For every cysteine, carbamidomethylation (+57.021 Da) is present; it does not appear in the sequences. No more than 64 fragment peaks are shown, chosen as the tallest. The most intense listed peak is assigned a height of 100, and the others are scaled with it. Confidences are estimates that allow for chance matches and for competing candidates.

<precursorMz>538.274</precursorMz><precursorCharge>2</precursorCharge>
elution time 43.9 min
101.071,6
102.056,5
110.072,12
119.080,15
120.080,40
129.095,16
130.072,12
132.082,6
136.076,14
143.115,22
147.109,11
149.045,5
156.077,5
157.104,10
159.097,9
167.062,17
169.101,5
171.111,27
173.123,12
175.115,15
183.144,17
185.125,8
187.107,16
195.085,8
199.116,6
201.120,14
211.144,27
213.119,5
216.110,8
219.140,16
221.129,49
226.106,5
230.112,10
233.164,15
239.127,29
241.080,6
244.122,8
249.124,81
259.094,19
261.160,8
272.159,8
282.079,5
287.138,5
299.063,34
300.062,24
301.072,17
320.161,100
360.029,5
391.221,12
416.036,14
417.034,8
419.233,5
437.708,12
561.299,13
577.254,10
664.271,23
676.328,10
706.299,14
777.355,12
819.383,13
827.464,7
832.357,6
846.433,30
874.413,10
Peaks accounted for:
m/z 561.299: y5
m/z 676.328: y6
m/z 846.433: y8
m/z 230.112: b2
m/z 287.138: b3
m/z 101.071: Q immonium
m/z 102.056: E immonium
Top candidate: TQGLDGLSER
How sure: 0.65

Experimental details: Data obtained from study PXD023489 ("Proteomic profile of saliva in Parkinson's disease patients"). The sample material stems from Homo sapiens. Conditions of this sample: material: saliva. Digested with trypsin. Measured on Q Exactive.